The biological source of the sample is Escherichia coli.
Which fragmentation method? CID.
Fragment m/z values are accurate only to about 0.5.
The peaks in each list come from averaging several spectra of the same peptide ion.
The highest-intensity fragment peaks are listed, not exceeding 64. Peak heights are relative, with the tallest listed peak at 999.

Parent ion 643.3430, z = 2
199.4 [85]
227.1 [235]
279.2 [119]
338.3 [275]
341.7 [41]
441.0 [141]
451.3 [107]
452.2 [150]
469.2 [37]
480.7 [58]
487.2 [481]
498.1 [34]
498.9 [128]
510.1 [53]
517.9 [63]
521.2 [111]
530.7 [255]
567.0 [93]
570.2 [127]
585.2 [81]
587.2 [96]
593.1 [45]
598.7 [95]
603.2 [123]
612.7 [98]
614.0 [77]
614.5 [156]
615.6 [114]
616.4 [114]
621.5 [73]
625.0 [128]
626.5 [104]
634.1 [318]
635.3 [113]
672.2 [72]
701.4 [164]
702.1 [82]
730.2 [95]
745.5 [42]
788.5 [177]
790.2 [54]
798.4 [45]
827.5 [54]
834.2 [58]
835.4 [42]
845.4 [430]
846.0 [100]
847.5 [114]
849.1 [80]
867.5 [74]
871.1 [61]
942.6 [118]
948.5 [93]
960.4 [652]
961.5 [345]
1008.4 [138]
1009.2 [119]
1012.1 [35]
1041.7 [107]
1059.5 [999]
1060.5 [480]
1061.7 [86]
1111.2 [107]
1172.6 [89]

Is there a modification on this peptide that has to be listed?
Nope.

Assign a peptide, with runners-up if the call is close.
ILVDGSSYLYR - 0.99

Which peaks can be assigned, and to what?
227.1 b2, 338.3 y2, 451.3 y3, 480.7 y8 2+, 498.1 b5, 585.2 b6, 614.5 y4, 634.1 p-H2O 2+, 672.2 b7, 701.4 y5, 788.5 y6, 827.5 y7-H2O, 845.4 y7, 948.5 b9, 960.4 y8, 961.5 y8 13C, 1059.5 y9, 1060.5 y9 13C, 1172.6 y10

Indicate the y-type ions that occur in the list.
y2, y3, y4, y5, y6, y7, y8, y9 and y10.

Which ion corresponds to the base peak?
The peak at m/z 1059.5 is the ion y9, which here means the last 9 residues (VDGSSYLYR), charge 1+.

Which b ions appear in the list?
b2, b5, b6, b7 and b9.

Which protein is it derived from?
DNA polymerase I (polA, P00582), residues 10 to 20.